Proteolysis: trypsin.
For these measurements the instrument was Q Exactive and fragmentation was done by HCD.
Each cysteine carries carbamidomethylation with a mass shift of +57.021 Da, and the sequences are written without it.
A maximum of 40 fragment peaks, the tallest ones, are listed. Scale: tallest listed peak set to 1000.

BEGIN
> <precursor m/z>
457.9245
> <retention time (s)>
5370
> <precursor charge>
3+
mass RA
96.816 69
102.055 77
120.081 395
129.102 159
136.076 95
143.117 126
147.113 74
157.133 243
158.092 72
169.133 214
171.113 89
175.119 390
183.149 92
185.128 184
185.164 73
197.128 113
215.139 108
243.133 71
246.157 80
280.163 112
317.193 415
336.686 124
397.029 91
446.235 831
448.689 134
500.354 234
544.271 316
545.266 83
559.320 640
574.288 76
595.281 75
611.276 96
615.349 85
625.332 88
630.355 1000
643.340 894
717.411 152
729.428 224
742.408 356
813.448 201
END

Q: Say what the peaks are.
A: y1 175.119 | y2 246.157 | y3 317.193 | y4 446.235 | y5 559.320 | y5^2 280.163 | y6 630.355 | y7 729.428 | b5 544.271 | b6 643.340 | b7 742.408 | b8 813.448 | y1-NH3 158.092 | b2-H2O^2 120.081 | b6-H2O 625.332 | a6 615.349 | int. VA-CO 143.117 | int. AL-CO 157.133 | int. VA 171.113 | int. AL 185.128 | int. LE-CO 215.139 | int. LE 243.133 | immonium E 102.055

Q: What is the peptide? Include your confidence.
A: KQASEVVALEAAR (0.99)

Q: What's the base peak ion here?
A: The signal at m/z 630.355 corresponds to y6, namely the last 6 residues (ALEAAR), charge 1+.

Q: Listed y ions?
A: y1, y2, y3, y4, y5, y6 and y7.

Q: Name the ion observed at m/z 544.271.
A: The ion b5 gives the peak at m/z 544.271; it corresponds to the first 5 residues (KQASE), charge 1+.

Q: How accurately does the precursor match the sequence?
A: The calculated m/z comes out at 457.9245, for an error of -0.1 ppm.